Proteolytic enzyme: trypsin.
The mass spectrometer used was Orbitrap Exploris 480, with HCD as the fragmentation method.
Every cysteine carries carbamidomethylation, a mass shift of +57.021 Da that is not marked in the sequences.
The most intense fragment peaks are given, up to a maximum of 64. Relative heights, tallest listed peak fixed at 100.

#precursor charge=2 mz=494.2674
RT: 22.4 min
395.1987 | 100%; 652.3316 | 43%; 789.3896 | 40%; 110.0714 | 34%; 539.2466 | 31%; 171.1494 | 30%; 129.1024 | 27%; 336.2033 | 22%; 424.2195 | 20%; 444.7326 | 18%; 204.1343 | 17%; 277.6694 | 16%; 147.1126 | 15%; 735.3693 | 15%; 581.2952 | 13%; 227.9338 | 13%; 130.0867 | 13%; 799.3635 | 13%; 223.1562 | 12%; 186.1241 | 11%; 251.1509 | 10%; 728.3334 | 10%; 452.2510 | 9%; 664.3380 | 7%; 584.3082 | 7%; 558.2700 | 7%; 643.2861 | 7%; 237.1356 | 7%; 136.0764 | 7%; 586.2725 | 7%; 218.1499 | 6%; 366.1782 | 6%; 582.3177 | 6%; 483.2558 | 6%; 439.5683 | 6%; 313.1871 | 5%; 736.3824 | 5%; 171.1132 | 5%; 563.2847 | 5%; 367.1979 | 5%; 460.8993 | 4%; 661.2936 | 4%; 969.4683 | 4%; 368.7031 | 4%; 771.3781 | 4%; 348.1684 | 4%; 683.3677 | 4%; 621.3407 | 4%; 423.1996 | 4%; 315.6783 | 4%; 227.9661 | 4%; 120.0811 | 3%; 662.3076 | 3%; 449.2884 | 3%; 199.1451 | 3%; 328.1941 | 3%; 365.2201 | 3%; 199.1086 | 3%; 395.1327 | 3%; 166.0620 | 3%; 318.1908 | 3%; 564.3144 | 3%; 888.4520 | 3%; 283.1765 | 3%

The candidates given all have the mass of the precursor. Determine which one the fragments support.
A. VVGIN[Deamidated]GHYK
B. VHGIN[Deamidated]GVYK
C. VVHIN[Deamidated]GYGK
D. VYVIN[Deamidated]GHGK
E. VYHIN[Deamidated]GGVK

C
b and y ion matches: 6 for A, 5 for B, 15 for C, 4 for D and 3 for E.

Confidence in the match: 99%
Identified fragments: y7++ 395.1987, y6+ 652.3316, y7+ 789.3896, immonium H 110.0714, y5+ 539.2466, a2+ 171.1494, y1-H2O+ 129.1024, b3+ 336.2033, y4+ 424.2195, y8++ 444.7326, y2+ 204.1343, y1+ 147.1126, y1-NH3+ 130.0867, internal HI-CO 223.1562, y2-H2O+ 186.1241, internal HI 251.1509, internal VH 237.1356, immonium Y 136.0764, internal HIN[Deamidated] 366.1782, y3+ 367.1979, b6+ 621.3407, internal HIN[Deamidated]G 423.1996, b4+ 449.2884, b2+ 199.1451, b3-H2O+ 318.1908, b5+ 564.3144, y8+ 888.4520